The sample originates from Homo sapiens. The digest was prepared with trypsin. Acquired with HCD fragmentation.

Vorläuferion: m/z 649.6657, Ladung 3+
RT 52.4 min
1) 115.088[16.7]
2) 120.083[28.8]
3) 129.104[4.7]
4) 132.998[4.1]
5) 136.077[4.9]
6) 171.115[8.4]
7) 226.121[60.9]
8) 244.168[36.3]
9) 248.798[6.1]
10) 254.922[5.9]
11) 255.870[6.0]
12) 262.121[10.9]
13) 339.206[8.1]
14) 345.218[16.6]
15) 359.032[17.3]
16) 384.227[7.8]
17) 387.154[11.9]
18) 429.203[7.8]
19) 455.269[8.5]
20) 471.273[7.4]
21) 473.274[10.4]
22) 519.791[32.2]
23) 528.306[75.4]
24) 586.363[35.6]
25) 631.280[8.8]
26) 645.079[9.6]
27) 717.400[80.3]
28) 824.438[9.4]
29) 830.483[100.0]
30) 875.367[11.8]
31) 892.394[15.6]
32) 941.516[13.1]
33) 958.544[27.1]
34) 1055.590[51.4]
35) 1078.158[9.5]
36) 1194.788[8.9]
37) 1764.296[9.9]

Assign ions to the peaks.
120.083 (imm F), 129.104 (y1-H2O), 171.115 (b2), 226.121 (int(PQ)), 244.168 (y2), 262.121 (int(FN)), 339.206 (int(PQL)), 345.218 (y3), 387.154 (int(GEEA)), 429.203 (b4), 455.269 (y4-H2O), 471.273 (y8-NH3^2), 473.274 (y4), 519.791 (y9-NH3^2), 528.306 (y9^2), 586.363 (y5), 631.280 (b6), 717.400 (y6), 824.438 (y14^2), 830.483 (y7), 875.367 (b8-NH3), 892.394 (b8), 941.516 (y8-NH3), 958.544 (y8), 1055.590 (y9)

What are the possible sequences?
IGEEAMFNPQLMIQTPK
Posterior probability: 99%

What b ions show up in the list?
b2, b4, b6 and b8.

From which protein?
Protein patched homolog 1 (PTCH1, Q13635), residues 147 to 163.